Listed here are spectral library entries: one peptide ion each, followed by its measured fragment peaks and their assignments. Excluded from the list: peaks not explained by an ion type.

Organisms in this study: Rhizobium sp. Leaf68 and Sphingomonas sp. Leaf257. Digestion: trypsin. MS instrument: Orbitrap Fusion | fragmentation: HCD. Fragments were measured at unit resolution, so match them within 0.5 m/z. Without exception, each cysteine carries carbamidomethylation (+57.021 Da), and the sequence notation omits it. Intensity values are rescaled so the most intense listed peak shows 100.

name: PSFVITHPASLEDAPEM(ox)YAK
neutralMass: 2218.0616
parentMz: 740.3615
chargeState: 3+
productMz: [120.14, 130.04, 136.09, 147.08, 157.08, 185.11, 332.09, 377.81, 403.22, 431.31, 475.93, 510.39, 627.45, 698.05, 719.50, 754.38, 782.45, 825.46, 838.46, 895.14, 940.48, 944.61, 1018.03, 1061.76, 1069.48]
h: [52, 28, 27, 44, 92, 100, 76, 69, 38, 88, 43, 77, 29, 46, 84, 97, 41, 63, 63, 51, 48, 50, 71, 99, 28]
label: ["Imm-F", "y1-NH3", "Imm-Y", "y1", "a2", "b2", "b3", "y6++", "a4", "b4", "b9++", "y4-H2O or b10-H2O++", "b6-H2O", "b13++", "y13++", "y6", "b7", "y7", "y15++", "y16++", "y8", "y17++", "y18++", "y19++", "y9"]
Probability: 99%

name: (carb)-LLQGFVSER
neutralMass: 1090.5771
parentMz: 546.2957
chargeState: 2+
productMz: [120.12, 129.15, 157.03, 175.09, 242.15, 270.20, 287.14, 304.18, 374.17, 391.24, 392.08, 398.23, 402.79, 411.79, 438.34, 455.31, 468.29, 473.29, 490.28, 491.12, 637.37, 638.31, 694.41, 695.37, 804.43, 805.43, 806.40, 822.41, 823.42, 935.56, 936.57]
h: [4, 34, 38, 10, 19, 16, 3, 4, 3, 27, 2, 3, 36, 5, 2, 10, 4, 3, 20, 4, 20, 3, 100, 15, 4, 18, 3, 48, 8, 18, 4]
label: ["Imm-F", "a1", "b1", "y1", "a2", "b2", "y2-NH3", "y2", "y3-NH3", "y3", "y3 iso1", "b3", "y7-H2O++", "y7++", "b4-NH3", "b4", "y8++", "y4-NH3", "y4", "y4 iso1", "y5", "y5 iso1", "y6", "y6 iso1", "y7-H2O", "y7-NH3", "y7-NH3 iso1", "y7", "y7 iso1", "y8", "y8 iso1"]
Probability: 85%